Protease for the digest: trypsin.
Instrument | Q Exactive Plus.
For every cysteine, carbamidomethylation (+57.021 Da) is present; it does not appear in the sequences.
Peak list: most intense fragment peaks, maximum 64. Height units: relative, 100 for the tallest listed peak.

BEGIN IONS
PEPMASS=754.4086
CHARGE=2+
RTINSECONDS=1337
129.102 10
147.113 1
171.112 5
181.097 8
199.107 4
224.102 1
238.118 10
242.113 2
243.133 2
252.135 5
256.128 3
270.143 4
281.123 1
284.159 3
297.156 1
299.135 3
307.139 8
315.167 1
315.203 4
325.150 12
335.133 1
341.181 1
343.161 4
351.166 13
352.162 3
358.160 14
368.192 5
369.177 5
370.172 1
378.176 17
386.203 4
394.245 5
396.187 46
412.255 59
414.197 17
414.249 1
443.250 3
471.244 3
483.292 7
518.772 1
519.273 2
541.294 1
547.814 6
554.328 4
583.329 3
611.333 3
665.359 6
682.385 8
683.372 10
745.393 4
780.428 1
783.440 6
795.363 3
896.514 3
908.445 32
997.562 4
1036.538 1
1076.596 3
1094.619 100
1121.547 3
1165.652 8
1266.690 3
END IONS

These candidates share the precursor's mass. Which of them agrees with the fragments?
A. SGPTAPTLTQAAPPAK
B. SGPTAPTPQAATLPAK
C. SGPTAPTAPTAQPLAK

It is A, SGPTAPTLTQAAPPAK. Counting the matched b and y ions gives 17 for A, 14 for B and 12 for C.

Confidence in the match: almost certain, 99%
Peak labels: 147.113 -> y1+ +K, 315.203 -> y3+ +PA, 412.255 -> y4+ +P, 483.292 -> y5+ +A, 554.328 -> y6+ +A, 682.385 -> y7+ +Q, 783.440 -> y8+ +T, 896.514 -> y9+ +L, 997.562 -> y10+ +T, 1094.619 -> y11+ +P, 547.814 -> y11++, 1165.652 -> y12+ +A, 583.329 -> y12++, 1266.690 -> y13+ +T, 242.113 -> b3+ +SGP, 343.161 -> b4+ +T, 414.197 -> b5+ +A, 129.102 -> y1-H2O+, 394.245 -> y4-H2O+, 665.359 -> y7-NH3+, 1076.596 -> y11-H2O+, 224.102 -> b3-H2O+, 325.150 -> b4-H2O+, 396.187 -> b5-H2O+, 315.167 -> a4+, 386.203 -> a5+, 745.393 -> precursor-H2O++, 171.112 -> internal PT-CO, 181.097 -> internal PT-H2O, 199.107 -> internal PT, 238.118 -> internal GPT-H2O, 252.135 -> internal PTA-H2O, 256.128 -> internal GPT, 270.143 -> internal PTA, 368.192 -> internal QAAP, 541.294 -> internal PTLTQ